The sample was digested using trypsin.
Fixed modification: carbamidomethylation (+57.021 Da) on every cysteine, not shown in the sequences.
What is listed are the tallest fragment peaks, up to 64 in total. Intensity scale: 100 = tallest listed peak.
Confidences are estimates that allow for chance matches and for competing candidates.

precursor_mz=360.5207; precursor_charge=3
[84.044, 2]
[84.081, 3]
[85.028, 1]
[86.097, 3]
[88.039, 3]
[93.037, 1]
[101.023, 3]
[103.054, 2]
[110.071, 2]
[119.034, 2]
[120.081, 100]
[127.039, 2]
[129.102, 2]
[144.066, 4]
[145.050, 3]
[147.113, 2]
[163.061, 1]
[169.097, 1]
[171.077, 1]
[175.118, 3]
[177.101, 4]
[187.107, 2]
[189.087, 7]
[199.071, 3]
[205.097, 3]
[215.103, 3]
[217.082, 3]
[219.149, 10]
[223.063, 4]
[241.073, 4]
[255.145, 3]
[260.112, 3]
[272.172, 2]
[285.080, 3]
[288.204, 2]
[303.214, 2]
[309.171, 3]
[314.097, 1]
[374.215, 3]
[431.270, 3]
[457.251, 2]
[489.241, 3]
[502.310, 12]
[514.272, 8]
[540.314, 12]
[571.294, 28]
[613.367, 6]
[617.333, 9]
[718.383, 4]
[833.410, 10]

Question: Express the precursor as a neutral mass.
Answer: 1078.540 Da, obtained as 3 × (m/z − 1.00728).

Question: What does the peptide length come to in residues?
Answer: Number of residues: 9.

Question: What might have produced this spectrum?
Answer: FVDTDAQRK
Estimated probability: 99%

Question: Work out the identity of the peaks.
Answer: 147.113 (y1), 303.214 (y2), 431.270 (y3), 502.310 (y4), 617.333 (y5), 309.171 (y5^2+), 718.383 (y6), 833.410 (y7), 129.102 (y1-H2O), 219.149 (a2), 187.107 (VD-CO internal), 189.087 (DT-CO internal), 199.071 (DT-H2O internal), 215.103 (VD internal), 217.082 (DT internal), 84.044 (imm. Q-NH3), 84.081 (imm. K-NH3), 88.039 (imm. D), 120.081 (imm. F)

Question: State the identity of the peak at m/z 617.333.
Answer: m/z 617.333 is assigned as y5, that is, the last 5 residues (DAQRK), charge 1+.